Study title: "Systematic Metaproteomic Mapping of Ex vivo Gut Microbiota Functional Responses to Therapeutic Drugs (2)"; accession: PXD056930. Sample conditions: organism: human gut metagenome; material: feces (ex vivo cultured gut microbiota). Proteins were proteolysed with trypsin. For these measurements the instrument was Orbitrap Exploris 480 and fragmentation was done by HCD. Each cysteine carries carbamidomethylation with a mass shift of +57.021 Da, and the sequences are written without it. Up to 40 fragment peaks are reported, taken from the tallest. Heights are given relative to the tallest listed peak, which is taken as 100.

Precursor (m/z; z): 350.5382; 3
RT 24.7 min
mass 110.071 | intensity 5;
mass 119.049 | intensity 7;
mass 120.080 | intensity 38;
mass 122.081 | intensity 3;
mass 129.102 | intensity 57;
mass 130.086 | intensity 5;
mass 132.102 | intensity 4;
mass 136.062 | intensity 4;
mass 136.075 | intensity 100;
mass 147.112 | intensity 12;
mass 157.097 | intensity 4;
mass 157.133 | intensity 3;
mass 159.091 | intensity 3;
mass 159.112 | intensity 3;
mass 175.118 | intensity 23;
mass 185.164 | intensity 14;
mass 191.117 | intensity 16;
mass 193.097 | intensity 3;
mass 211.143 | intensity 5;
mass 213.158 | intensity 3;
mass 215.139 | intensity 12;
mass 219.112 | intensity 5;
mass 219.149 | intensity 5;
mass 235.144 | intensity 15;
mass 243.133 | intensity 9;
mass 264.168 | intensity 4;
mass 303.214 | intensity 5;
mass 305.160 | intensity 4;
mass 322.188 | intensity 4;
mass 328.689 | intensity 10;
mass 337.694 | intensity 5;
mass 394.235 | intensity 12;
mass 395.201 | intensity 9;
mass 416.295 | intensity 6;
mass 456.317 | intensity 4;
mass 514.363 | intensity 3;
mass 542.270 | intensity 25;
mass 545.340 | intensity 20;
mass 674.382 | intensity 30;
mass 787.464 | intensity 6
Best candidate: YVLEELKR
Certainty: 0.99
Modified residues: none; Elemental formula: C48H80N12O14; Monoisotopic mass: 1048.5917 Da; Precursor error: +1.0 ppm; Intensity explained: 54%; Bond coverage: 6 of 7; Precursor neutral mass: 1048.593 Da
Peak annotations: 136.08 -> immonium Y, 674.38 -> y5, 175.12 -> y1, 545.34 -> y4, 235.14 -> a2, 185.16 -> int(VL-CO), 215.14 -> int(LE-CO), 394.24 -> y6^2, 328.69 -> y5-H2O^2, 243.13 -> int(LE), 787.46 -> y6, 416.30 -> y3, 337.69 -> y5^2, 303.21 -> y2, 264.17 -> y4-H2O^2, 213.16 -> int(VL)